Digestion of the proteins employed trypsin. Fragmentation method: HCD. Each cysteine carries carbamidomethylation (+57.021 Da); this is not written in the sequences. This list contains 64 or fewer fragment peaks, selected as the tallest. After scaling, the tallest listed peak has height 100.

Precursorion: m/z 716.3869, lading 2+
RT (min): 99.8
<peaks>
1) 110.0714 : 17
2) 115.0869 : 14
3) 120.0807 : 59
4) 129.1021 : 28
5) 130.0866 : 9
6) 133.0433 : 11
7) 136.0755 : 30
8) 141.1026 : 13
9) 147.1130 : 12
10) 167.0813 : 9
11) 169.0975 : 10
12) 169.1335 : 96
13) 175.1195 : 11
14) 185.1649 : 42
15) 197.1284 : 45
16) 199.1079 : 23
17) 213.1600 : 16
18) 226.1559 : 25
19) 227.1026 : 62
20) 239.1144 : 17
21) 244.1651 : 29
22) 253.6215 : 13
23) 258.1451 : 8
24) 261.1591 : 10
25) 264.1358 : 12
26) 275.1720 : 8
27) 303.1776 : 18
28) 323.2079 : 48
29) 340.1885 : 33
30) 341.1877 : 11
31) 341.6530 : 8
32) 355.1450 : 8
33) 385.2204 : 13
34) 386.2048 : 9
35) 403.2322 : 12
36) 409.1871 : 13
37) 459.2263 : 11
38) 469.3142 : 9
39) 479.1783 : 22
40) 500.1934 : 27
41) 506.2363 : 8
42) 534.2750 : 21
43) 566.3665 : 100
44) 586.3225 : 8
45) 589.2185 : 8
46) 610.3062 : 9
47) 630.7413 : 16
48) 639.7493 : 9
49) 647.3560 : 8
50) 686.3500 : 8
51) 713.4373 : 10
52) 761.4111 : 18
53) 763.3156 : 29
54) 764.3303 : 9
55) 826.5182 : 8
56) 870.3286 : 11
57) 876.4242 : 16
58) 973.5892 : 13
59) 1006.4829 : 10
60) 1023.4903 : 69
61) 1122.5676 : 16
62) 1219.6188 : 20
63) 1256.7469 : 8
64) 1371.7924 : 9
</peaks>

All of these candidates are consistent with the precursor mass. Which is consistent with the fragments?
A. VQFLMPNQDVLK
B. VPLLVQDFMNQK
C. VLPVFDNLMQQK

(C)
For the b and y ions, the match counts are 1 for A, 4 for B and 12 for C.

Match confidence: 0.99
Fragment assignments: y1 (147.11) | y2 (275.17) | y3 (403.23) | y4 (534.28) | y5 (647.36) | y6 (761.41) | y7 (876.42) | y8 (1023.49) | y9 (1122.57) | y10 (1219.62) | y10^2 (610.31) | b2 (213.16) | y1-18 (129.10) | y1-17 (130.09) | y2-17 (258.15) | y3-18 (385.22) | y3-17 (386.20) | y8-17 (1006.48) | a2 (185.16) | internal PVFD (459.23) | internal PVFDNL (686.35) | F immonium (120.08)